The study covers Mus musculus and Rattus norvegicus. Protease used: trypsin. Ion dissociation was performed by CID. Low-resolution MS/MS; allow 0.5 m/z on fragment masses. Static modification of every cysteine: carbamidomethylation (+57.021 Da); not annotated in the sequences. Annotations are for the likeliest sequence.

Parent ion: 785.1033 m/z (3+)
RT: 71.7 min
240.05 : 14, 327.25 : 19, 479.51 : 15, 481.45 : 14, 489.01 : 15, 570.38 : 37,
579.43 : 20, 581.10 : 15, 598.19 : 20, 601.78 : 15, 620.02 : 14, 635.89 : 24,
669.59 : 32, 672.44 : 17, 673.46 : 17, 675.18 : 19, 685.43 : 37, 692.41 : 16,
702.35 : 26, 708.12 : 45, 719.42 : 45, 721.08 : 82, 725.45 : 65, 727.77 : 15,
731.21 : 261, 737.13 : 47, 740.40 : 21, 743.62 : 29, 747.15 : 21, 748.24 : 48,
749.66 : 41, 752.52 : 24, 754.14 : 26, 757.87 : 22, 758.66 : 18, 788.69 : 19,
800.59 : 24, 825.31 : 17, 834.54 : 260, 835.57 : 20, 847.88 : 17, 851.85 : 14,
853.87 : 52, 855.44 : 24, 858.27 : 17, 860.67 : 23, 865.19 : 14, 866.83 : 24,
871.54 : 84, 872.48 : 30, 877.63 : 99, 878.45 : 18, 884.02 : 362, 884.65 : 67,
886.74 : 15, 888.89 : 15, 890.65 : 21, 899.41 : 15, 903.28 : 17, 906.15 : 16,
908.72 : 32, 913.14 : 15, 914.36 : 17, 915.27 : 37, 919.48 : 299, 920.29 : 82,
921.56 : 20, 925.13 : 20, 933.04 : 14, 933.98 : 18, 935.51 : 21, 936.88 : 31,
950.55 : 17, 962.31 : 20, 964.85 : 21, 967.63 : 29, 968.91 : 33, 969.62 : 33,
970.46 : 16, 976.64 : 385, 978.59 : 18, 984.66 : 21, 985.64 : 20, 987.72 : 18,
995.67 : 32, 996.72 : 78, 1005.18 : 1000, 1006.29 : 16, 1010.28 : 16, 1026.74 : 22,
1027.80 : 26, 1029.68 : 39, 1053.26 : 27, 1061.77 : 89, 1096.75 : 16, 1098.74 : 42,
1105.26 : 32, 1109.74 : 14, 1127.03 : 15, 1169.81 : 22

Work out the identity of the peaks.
[(1029.68, "y9"), (635.89, "y11++ +LK"), (685.43, "y12++ +V"), (721.08, "y13++ +A"), (834.54, "y15++ +NL"), (884.02, "y16++ +V"), (919.48, "y17++ +A"), (976.64, "y18++ +N"), (1005.18, "y19++ +G"), (1061.77, "y20++ +L"), (1105.26, "y21++ +S"), (984.66, "b11"), (719.42, "b15++"), (731.21, "y21-H2O+++")]

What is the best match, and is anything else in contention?
GSSLGNAVNLAVLKLNEQGLLDK
Match confidence: 0.99